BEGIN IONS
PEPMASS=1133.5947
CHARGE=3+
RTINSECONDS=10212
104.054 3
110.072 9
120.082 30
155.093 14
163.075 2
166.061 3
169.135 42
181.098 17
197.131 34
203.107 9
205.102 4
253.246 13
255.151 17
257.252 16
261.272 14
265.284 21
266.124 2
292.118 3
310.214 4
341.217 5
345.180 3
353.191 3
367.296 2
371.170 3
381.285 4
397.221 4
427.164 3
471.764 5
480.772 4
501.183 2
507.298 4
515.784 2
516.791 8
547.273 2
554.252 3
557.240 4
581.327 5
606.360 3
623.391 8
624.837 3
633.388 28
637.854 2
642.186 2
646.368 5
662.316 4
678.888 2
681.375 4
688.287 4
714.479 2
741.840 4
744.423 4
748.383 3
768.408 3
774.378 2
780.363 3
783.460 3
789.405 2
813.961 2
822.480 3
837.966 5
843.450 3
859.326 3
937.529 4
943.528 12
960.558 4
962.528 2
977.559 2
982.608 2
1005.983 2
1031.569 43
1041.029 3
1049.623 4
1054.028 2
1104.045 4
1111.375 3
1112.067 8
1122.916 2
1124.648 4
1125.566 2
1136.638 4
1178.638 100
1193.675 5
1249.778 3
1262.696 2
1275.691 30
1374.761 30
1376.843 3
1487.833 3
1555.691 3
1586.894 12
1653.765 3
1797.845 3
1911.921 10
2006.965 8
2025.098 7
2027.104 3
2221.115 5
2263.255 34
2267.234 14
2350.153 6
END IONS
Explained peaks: y3 +HQL (397.221); y5 +II (623.391); y7 +AQ (822.480); y9 +LN (1049.623); y10 +S (1136.638); y11 +G (1193.675); y18 (1911.921); y21 +PVL (2221.115); b3 +(+304.21)-QLS (633.388); b7 (1031.569); b8 +F (1178.638); b9 +P (1275.691); b10 +V (1374.761); b11 +L (1487.833); b12 +V (1586.894); b20 (2350.153); y5-NH3 (606.360); y9-NH3(2+) (516.791); y12-H2O (1262.696); y19-H2O (2006.965); y20-NH3(2+) (1054.028); int(HQ) (266.124); int(PVL) (310.214); int(PVLVGD) (581.327); imm M (104.054); imm H (110.072); imm F (120.082)
Peptide: (+304.21)-QLSPTEAFPVLVGDMDNSGSLNAQIIHQL (strong, 90%)
Mods: a TMTpro tag on the N-terminus
Molecular formula: C143[13C]7H241N37[15N]2O48S
Calculated monoisotopic mass: 3397.7512 Da
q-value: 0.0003
Cleavage: one end was not made by the enzyme
Order taken from the database: Q1-S3, P4-A7, G13-S18, L21-N22, A23-Q24, H27-L29

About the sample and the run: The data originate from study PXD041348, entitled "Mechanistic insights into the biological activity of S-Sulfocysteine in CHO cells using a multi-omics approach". Sample: Cricetulus griseus. Enzyme: trypsin. Spectrometer: timsTOF Pro.